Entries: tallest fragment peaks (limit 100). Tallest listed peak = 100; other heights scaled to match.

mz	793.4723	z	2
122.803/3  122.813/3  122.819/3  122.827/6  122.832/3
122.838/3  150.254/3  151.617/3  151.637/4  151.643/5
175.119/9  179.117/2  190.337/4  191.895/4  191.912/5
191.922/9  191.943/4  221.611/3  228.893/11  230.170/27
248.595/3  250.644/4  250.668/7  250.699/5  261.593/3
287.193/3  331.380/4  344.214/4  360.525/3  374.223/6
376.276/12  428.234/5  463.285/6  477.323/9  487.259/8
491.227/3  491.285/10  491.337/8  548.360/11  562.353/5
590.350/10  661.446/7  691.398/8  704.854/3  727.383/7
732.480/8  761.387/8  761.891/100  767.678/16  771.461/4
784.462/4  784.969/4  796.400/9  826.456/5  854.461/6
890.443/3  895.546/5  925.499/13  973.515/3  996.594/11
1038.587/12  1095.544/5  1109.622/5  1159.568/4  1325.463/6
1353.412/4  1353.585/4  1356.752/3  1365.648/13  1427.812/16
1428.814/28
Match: (tmt)-GGFVTYALATK(tmt)
Match confidence: secure
Alternative assignments: none found
Formula: C69[13C]8H122N14[15N]2O19; Calculated mass: 1584.9281 Da; Observed mass: 1584.930 Da
Annotated peaks: y1 = 376.28; y2 = 477.32; y3 = 548.36; y4 = 661.45; y5 = 732.48; y6 = 895.55; y7 = 996.59; b1 = 287.19; b2 = 344.21; b3 = 491.29; b4 = 590.35; b5 = 691.40; b6 = 854.46; b7 = 925.50; b8 = 1038.59; b9 = 1109.62; a3 = 463.29; a4 = 562.35; precursor-H2O^2+ = 784.46; whole tag = 230.17; precursor-H2O^2+ 13C = 784.97

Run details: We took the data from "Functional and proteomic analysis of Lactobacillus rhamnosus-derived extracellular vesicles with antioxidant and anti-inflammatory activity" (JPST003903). organism=Lacticaseibacillus rhamnosus. Sample details: strain: BS-Pro-8 (KCTC 15876BP); material: bacterial vesicles (extracellular vesicles and cell-derived vesicles, pooled); method: TMT 6-plex, nano-LC C18, Orbitrap Exploris 480; tmt channels: extracellular vesicles and cell-derived vesicles. The proteins underwent trypsin digestion. Fragment ions were generated by HCD.